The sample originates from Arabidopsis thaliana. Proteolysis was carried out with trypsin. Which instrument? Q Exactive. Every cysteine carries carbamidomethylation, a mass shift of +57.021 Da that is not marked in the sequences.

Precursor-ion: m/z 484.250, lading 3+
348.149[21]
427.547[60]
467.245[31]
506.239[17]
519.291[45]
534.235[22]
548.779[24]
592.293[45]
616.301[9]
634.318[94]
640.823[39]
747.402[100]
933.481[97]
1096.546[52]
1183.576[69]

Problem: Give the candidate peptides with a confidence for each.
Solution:
1. GIPSYWIDSEKR (firm)

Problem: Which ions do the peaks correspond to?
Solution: 427.547 y10(3+) | 467.245 y7(2+) | 519.291 y4 | 534.235 int(PSYW) | 548.779 y8(2+) | 592.293 y9(2+) | 634.318 y5 | 640.823 y10(2+) | 747.402 y6 | 933.481 y7 | 1096.546 y8 | 1183.576 y9